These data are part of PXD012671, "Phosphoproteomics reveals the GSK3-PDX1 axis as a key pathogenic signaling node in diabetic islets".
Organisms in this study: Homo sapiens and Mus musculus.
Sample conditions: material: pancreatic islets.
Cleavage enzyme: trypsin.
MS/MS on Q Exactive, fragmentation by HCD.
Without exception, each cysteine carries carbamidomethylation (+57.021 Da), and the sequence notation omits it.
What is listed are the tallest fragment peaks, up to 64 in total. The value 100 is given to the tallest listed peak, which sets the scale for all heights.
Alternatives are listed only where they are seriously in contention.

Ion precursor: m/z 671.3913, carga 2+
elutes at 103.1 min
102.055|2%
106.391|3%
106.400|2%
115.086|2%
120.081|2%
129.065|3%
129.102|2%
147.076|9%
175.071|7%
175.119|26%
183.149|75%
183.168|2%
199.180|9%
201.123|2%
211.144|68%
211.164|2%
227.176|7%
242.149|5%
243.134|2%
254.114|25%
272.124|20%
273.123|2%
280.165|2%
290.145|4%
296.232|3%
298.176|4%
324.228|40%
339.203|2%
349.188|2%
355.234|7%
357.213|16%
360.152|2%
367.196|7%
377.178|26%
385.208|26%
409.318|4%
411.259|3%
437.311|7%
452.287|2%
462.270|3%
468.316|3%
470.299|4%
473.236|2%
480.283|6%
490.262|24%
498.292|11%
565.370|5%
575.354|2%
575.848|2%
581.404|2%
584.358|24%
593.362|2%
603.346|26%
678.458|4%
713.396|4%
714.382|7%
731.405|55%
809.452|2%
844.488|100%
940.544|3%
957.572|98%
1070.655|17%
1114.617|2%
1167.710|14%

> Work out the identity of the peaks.
y1 +R (175.119); y2 +D (290.145); y3 +S (377.178); y4 +L (490.262); y5 +L (603.346); y6 +Q (731.405); y7 +I (844.488); y8 +I (957.572); y9 +I (1070.655); y10 +P (1167.710); y10 2+ (584.358); b2 +SS (175.071); b3 +P (272.124); b4 +I (385.208); b5 +I (498.292); y3-NH3 (360.152); y4-NH3 (473.236); y6-H2O (713.396); y6-NH3 (714.382); y8-NH3 (940.544); y10-H2O 2+ (575.354); y10-NH3 2+ (575.848); b3-H2O (254.114); b4-H2O (367.196); b5-H2O (480.283); b6-H2O (593.362); a2 (147.076); a4 (357.213); a5 (470.299); internal PI-CO (183.149); internal II-CO (199.180); internal LS (201.123); internal PI (211.144); internal II (227.176); internal IQ (242.149); internal SPI-H2O (280.165); internal SPI (298.176); internal PII (324.228); internal IIQ (355.234); internal SPII (411.259); internal PIII (437.311); internal IIIQ (468.316); internal PIIIQ (565.370); internal PIIIQL (678.458)

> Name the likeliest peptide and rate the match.
SSPIIIQLLSDR - near certain

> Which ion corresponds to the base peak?
That peak, m/z 844.488, is y7: the last 7 residues (IQLLSDR), charge 1+.

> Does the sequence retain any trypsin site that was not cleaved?
Missed cleavages: none.

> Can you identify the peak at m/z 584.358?
mz=584.358; ion=y10 2+; description=the last 10 residues (PIIIQLLSDR), charge 2+

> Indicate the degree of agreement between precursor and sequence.
Compared with the calculated m/z (671.3905), the error amounts to +1.3 ppm.